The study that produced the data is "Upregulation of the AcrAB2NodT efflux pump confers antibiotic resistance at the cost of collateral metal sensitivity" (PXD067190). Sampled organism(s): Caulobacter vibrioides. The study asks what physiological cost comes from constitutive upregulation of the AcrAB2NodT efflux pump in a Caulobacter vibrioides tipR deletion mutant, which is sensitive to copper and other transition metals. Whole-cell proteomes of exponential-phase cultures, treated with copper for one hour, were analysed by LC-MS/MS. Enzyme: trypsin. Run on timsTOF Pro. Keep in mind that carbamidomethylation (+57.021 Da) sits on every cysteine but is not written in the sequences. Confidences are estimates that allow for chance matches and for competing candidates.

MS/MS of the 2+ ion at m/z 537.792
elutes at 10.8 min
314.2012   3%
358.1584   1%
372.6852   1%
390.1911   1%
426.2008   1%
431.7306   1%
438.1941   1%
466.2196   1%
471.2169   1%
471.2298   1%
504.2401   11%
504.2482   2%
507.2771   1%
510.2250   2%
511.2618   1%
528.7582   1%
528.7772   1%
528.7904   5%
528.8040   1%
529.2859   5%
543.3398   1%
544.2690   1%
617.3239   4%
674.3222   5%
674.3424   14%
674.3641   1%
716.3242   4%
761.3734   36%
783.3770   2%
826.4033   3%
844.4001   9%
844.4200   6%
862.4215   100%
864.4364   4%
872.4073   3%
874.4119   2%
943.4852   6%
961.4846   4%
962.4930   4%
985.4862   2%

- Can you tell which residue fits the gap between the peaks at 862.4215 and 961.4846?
  The two peaks differ by 99.0631; this matches valine (V), residue mass 99.0684.

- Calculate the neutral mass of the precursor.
  The expression (m/z − 1.00728) × 2 evaluates to 1073.569 Da.

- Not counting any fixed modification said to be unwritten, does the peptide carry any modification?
  No, none to report.

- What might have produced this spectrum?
  #1 LVTSGLNAGDK (very strong, 99%)

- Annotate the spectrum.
  314.2012 [b3+]; 372.6852 [y8-NH3++]; 390.1911 [y4+]; 504.2401 [y5+]; 528.7904 [precursor-H2O++]; 529.2859 [precursor-NH3++]; 617.3239 [y6+]; 674.3424 [y7+]; 761.3734 [y8+]; 844.4200 [y9-H2O+]; 862.4215 [y9+]; 943.4852 [y10-H2O+]; 961.4846 [y10+]; 962.4930 [y10+ isotope]

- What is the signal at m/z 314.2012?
  m/z 314.2012 corresponds to b3+, i.e. the first 3 residues (LVT), charge 1+.

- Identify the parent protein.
  Efflux RND transporter periplasmic adaptor subunit (CA606_11515, A0A290MLH1), residues 348 to 358.